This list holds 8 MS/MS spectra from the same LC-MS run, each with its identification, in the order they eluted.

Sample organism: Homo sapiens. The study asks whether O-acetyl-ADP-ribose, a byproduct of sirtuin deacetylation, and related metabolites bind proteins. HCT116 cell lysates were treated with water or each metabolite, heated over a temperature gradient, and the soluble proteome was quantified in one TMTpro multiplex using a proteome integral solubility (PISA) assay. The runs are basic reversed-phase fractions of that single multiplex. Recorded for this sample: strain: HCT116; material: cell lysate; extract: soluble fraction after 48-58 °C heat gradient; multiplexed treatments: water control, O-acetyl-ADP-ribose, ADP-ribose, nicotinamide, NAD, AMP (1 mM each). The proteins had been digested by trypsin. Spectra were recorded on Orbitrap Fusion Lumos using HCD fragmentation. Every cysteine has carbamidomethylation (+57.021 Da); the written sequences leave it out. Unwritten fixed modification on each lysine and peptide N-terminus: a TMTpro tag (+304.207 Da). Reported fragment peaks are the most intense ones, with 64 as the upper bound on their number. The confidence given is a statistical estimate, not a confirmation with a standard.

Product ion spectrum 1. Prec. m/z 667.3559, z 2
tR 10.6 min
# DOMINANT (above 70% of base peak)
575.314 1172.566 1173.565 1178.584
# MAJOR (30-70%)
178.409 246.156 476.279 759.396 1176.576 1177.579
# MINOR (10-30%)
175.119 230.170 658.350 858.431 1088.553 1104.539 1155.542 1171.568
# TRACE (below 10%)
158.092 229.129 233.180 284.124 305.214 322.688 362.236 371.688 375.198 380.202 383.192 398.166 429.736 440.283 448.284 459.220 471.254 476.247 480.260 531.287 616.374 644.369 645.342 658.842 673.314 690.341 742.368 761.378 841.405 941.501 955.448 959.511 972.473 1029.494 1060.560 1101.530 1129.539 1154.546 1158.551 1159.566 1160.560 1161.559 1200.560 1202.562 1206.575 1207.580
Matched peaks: 175.119 (y1 +R) | 246.156 (y2 +A) | 375.198 (y3 +E) | 476.247 (y4 +T) | 575.314 (y5 +V) | 690.341 (y6 +D) | 761.378 (y7 +A) | 858.431 (y8 +P) | 972.473 (y9 +N) | 362.236 (b1 +G) | 476.279 (b2 +N) | 644.369 (b4 +PA) | 759.396 (b5 +D) | 959.511 (b7 +VT) | 1088.553 (b8 +E) | 158.092 (y1-NH3) | 229.129 (y2-NH3) | 459.220 (y4-NH3) | 673.314 (y6-NH3) | 841.405 (y8-NH3) | 955.448 (y9-NH3) | 742.368 (b5-NH3) | 941.501 (b7-H2O) | 448.284 (a2) | 616.374 (a4) | 1060.560 (a8) | 658.350 (p-H2O++) | 658.842 (p-NH3++) | 284.124 (int. PAD) | 383.192 (int. PADV) | 398.166 (int. NPAD) | 305.214 (intact tag)
Peptide candidates:
1. GNPADVTEAR (confidence 99%)
PTMs: only the fixed ones
Molecular formula: C49[13C]7H93N15[15N]2O20
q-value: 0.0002

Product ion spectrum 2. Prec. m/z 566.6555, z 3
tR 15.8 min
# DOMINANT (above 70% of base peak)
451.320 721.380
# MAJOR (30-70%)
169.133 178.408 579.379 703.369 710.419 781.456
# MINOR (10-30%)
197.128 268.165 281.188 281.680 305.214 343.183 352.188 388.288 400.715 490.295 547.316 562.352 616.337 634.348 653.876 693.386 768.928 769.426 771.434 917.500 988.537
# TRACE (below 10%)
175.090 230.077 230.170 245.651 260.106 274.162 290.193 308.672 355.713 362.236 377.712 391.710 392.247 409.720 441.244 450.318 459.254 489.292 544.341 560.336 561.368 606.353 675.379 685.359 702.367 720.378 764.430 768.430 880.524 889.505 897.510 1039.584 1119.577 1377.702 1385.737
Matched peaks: 451.320 (y1 +K) | 579.379 (y2 +Q) | 290.193 (y2++) | 710.419 (y3 +M) | 355.713 (y3++) | 781.456 (y4 +A) | 880.524 (y5 +V) | 489.292 (y6++ +P) | 362.236 (b1 +G) | 490.295 (b2 +Q) | 547.316 (b3 +G) | 634.348 (b4 +S) | 721.380 (b5 +S) | 917.500 (b7 +PV) | 988.537 (b8 +A) | 1119.577 (b9 +M) | 561.368 (y2-H2O) | 562.352 (y2-NH3) | 281.680 (y2-NH3++) | 693.386 (y3-NH3) | 764.430 (y4-NH3) | 616.337 (b4-H2O) | 703.369 (b5-H2O) | 606.353 (a4) | 889.505 (a7) | 169.133 (int. PV-CO) | 197.128 (int. PV) | 260.106 (int. MQ) | 268.165 (int. PVA) | 305.214 (intact tag)
Peptide candidates:
1. GQGSSPVAMQK (confidence 99%)
PTMs: only the fixed ones
Molecular formula: C60[13C]14H126N16[15N]4O22S
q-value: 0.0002

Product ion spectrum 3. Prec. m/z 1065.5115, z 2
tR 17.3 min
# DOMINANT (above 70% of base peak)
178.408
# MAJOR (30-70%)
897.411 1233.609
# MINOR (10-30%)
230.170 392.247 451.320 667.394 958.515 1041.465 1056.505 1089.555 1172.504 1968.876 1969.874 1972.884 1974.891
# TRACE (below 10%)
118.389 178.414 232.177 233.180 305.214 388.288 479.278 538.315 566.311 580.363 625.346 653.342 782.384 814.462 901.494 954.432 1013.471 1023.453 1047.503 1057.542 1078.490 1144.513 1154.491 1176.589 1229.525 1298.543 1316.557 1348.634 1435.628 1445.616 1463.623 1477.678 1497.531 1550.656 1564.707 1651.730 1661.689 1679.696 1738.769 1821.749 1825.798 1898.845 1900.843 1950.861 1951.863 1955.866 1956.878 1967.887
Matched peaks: 451.320 (y1 +K) | 580.363 (y2 +E) | 667.394 (y3 +S) | 814.462 (y4 +F) | 901.494 (y5 +S) | 958.515 (y6 +G) | 1089.555 (y7 +M) | 1176.589 (y8 +S) | 1233.609 (y9 +G) | 1348.634 (y10 +D) | 1477.678 (y11 +E) | 1564.707 (y12 +S) | 1651.730 (y13 +S) | 1738.769 (y14 +S) | 392.247 (b1 +S) | 479.278 (b2 +S) | 566.311 (b3 +S) | 653.342 (b4 +S) | 782.384 (b5 +E) | 897.411 (b6 +D) | 954.432 (b7 +G) | 1041.465 (b8 +S) | 1172.504 (b9 +M) | 1229.525 (b10 +G) | 1316.557 (b11 +S) | 1463.623 (b12 +F) | 1550.656 (b13 +S) | 1679.696 (b14 +E) | 1023.453 (b8-H2O) | 1154.491 (b9-H2O) | 1298.543 (b11-H2O) | 1445.616 (b12-H2O) | 1661.689 (b14-H2O) | 538.315 (a3) | 625.346 (a4) | 1013.471 (a8) | 1144.513 (a9) | 1435.628 (a12) | 1056.505 (p-H2O++) | 305.214 (intact tag)
Peptide candidates:
1. SSSSEDGSMGSFSEK (confidence 99%)
PTMs: only the fixed ones
Molecular formula: C75[13C]14H142N18[15N]4O35S
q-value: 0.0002

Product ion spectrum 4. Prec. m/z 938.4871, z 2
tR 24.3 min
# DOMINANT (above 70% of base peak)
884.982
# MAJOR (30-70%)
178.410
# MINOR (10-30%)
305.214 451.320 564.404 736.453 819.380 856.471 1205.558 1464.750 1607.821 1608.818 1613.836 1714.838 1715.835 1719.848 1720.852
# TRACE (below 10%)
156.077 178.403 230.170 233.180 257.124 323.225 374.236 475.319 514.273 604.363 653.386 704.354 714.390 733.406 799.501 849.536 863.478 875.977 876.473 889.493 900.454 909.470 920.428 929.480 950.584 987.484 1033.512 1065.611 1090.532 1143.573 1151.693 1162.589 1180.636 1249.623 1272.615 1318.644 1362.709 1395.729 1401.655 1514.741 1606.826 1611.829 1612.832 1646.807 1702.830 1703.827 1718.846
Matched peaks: 514.273 (y6) | 714.390 (y8 +SL) | 900.454 (y10 +GE) | 987.484 (y11 +S) | 1143.573 (y13 +GV) | 1272.615 (y14 +E) | 1401.655 (y15 +E) | 1514.741 (y16 +L) | 475.319 (b2 +GL) | 604.363 (b3 +E) | 733.406 (b4 +E) | 889.493 (b6 +GV) | 1162.589 (b9 +SGE) | 1249.623 (b10 +S) | 1362.709 (b11 +L) | 929.480 (p-H2O++) | 305.214 (intact tag)
Peptide candidates:
1. GLEEGVSGESLPGAGGR (confidence 90%)
PTMs: only the fixed ones
Molecular formula: C72[13C]7H131N21[15N]2O29
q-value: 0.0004

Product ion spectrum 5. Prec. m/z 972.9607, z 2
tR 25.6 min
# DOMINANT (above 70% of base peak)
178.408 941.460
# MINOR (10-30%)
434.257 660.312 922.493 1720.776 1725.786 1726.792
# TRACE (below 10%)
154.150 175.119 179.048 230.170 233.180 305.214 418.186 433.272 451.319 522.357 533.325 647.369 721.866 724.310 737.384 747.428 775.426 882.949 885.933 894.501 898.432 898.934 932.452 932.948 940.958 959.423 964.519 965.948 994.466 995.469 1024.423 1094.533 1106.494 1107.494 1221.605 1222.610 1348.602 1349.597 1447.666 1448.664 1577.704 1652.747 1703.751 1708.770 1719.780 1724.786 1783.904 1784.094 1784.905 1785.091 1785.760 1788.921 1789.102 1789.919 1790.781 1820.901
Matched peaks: 175.119 (y1 +R) | 724.310 (y5) | 434.257 (b1 +E) | 533.325 (b2 +V) | 647.369 (b3 +N) | 775.426 (b4 +Q) | 922.493 (b5 +F) | 1221.605 (b8 +PSD) | 418.186 (y3-CH4SO) | 660.312 (y5-CH4SO) | 959.423 (y8-CH4SO) | 1106.494 (y9-CH4SO) | 1447.666 (y12-CH4SO) | 747.428 (a4) | 894.501 (a5) | 940.958 (p-CH4SO++) | 305.214 (intact tag) | 1222.610 (b8 isotope)
Peptide candidates:
1. EVNQFPSDIECM(+15.99)R (confidence 90%)
PTMs: oxidation on M12
Molecular formula: C75[13C]7H130N20[15N]2O28S2
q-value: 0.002

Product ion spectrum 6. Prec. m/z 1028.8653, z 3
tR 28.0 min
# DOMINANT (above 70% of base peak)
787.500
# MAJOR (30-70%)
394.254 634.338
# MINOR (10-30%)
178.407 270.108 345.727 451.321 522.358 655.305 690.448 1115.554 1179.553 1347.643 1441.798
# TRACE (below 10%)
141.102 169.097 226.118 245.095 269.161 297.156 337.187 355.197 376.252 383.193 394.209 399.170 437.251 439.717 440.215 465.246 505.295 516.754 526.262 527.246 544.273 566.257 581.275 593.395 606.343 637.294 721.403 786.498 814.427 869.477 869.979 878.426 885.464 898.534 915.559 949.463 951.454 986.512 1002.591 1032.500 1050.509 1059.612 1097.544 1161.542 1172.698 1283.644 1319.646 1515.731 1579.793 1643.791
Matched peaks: 451.321 (y1 +K) | 522.358 (y2 +A) | 593.395 (y3 +A) | 690.448 (y4 +P) | 345.727 (y4++) | 787.500 (y5 +P) | 394.254 (y5++) | 915.559 (y6 +Q) | 1002.591 (y7 +S) | 1059.612 (y8 +G) | 1172.698 (y9 +L) | 1441.798 (y12 +PGD) | 721.403 (y12++) | 869.477 (y16++) | 376.252 (b1 +A) | 505.295 (b2 +E) | 634.338 (b3 +E) | 878.426 (b5 +PM(+15.99)) | 949.463 (b6 +A) | 1050.509 (b7 +T) | 1179.553 (b8 +E) | 1347.643 (b10 +PA) | 1515.731 (b12 +PA) | 1643.791 (b14 +GA) | 898.534 (y6-NH3) | 814.427 (b5-CH4SO) | 885.464 (b6-CH4SO) | 986.512 (b7-CH4SO) | 1032.500 (b7-H2O) | 1115.554 (b8-CH4SO) | 1161.542 (b8-H2O) | 1283.644 (b10-CH4SO) | 1579.793 (b14-CH4SO) | 606.343 (a3) | 1319.646 (a10) | 141.102 (int. PA-CO) | 169.097 (int. PA) | 226.118 (int. QP) | 245.095 (int. PM(+15.99)) | 270.108 (int. PGD) | 297.156 (int. APAG) | 337.187 (int. PAPA) | 383.193 (int. PGDL) | 394.209 (int. QPPA) | 440.215 (int. PGDLG) | 465.246 (int. PAPAGA) | 527.246 (int. PGDLGS) | 869.979 (y16++ isotope)
Peptide candidates:
1. AEEPM(+15.99)ATEPAPAGAPGDLGSQPPAAK (confidence 99%)
PTMs: oxidation on M5
Molecular formula: C121[13C]14H216N30[15N]4O45S
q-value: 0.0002

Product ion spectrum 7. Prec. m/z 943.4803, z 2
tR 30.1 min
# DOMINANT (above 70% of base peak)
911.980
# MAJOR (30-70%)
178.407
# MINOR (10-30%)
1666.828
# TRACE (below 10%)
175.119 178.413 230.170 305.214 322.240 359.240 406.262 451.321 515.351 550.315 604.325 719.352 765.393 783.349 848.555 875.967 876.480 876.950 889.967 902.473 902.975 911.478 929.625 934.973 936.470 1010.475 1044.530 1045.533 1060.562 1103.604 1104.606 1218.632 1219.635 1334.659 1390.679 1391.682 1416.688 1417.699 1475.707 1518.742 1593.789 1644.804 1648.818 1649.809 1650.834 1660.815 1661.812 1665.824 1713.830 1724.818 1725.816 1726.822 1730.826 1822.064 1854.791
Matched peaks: 175.119 (y1 +R) | 359.240 (y3 +AL) | 876.480 (y8) | 1103.604 (y10 +LN) | 1218.632 (y11 +D) | 406.262 (b1 +T) | 783.349 (b4 +M(+15.99)DD) | 1010.475 (b6 +LN) | 1416.688 (y13-CH4SO) | 604.325 (b3-CH4SO) | 719.352 (b4-CH4SO) | 911.478 (p-CH4SO++) | 305.214 (intact tag) | 1219.635 (y11 isotope) | 1417.699 (y13-CH4SO isotope)
Peptide candidates:
1. TM(+15.99)DDLNLSTSEALR (confidence 90%)
PTMs: oxidation on M2
Molecular formula: C71[13C]7H133N19[15N]2O30S
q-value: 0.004

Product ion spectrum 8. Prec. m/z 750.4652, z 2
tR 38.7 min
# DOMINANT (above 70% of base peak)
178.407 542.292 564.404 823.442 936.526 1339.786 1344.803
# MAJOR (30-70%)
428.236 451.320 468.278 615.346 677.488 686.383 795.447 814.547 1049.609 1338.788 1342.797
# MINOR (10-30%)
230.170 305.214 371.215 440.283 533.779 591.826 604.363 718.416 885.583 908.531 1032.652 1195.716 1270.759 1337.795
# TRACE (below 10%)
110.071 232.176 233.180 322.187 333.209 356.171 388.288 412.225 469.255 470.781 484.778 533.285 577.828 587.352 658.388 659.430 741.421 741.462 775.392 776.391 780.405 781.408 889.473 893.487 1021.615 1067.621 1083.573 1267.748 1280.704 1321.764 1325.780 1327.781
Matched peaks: 451.320 (y1 +K) | 564.404 (y2 +I) | 677.488 (y3 +I) | 814.547 (y4 +H) | 885.583 (y5 +A) | 1032.652 (y6 +F) | 468.278 (b1 +Y) | 615.346 (b2 +F) | 686.383 (b3 +A) | 823.442 (b4 +H) | 412.225 (b4++) | 936.526 (b5 +I) | 1049.609 (b6 +I) | 440.283 (a1) | 587.352 (a2) | 658.388 (a3) | 795.447 (a4) | 908.531 (a5) | 1021.615 (a6) | 741.462 (p-H2O++) | 322.187 (int. AHI) | 356.171 (int. FAH) | 469.255 (int. FAHI) | 110.071 (imm. H) | 305.214 (intact tag)
Peptide candidates:
1. YFAHIIK (confidence 99%)
PTMs: only the fixed ones
Molecular formula: C61[13C]14H116N12[15N]4O15
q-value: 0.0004